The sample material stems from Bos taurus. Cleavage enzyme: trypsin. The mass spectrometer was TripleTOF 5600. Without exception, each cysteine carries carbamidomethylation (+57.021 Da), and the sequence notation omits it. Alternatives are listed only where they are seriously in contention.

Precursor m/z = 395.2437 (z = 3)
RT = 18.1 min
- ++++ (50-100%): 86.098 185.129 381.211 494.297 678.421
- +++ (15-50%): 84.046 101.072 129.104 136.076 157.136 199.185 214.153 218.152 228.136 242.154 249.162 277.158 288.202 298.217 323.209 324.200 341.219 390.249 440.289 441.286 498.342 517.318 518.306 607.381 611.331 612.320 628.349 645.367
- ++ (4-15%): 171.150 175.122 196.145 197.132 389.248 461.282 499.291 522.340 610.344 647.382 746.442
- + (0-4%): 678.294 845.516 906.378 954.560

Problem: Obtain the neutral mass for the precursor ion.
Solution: Subtract 1.00728 from the m/z and multiply the result by 3: 1182.709 Da.

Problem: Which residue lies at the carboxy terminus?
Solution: It is arginine (R).

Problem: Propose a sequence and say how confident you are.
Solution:
1) QLVVVQQTLR: almost certain

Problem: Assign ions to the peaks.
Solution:
175.12: y1 +R
288.20: y2 +L
389.25: y3 +T
517.32: y4 +Q
645.37: y5 +Q
242.15: b2 +QL
341.22: b3 +V
440.29: b4 +V
499.29: y4-H2O
628.35: y5-NH3
323.21: b3-H2O
101.07: a1
214.15: a2
84.05: imm Q-NH3
86.10: imm L/I

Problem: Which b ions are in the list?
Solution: b2, b3 and b4.

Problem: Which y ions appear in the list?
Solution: y1, y2, y3, y4 and y5.

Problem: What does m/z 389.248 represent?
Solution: m/z 389.248: y3, the last 3 residues (TLR), charge 1+.